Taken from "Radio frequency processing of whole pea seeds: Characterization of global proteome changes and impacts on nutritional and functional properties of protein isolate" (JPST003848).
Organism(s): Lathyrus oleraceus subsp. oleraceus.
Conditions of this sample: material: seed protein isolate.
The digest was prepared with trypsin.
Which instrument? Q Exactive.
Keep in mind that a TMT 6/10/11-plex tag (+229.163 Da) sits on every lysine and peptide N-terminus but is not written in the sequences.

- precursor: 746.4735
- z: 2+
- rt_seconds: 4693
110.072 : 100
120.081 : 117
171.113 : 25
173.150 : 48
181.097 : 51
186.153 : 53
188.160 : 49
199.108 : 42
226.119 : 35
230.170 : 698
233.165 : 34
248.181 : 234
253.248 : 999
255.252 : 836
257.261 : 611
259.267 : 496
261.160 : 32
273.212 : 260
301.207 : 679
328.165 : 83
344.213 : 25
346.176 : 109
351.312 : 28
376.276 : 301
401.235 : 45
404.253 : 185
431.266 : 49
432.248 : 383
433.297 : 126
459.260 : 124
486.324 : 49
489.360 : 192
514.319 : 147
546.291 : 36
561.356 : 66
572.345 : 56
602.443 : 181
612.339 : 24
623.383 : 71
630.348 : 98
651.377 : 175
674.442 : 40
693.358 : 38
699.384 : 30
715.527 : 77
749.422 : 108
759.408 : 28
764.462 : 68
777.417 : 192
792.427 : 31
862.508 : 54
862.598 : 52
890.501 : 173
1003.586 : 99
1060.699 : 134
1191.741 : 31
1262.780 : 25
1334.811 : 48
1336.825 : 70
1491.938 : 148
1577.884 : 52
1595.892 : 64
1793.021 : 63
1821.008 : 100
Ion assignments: y1 +K 376.276, y2 +L 489.360, y3 +L 602.443, y4 +L 715.527, y5 +F 862.598, y7 +PT 1060.699, y8 +M 1191.741, b1 +A 301.207, b2 +M 432.248, b4 +PT 630.348, b5 +F 777.417, b6 +L 890.501, b7 +L 1003.586, b4-H2O 612.339, b5-H2O 759.408, a1 273.212, a2 404.253, a5 749.422, a6 862.508, prec 1491.938, internal PTF-H2O 328.165, internal PTF 346.176, internal PTFL 459.260, internal PTFLL 572.345, imm. F 120.081, whole tag 230.170
Possible peptides:
* AMPTFLLLK (confidence 75%)
* AMPTFILIK (confidence 25%)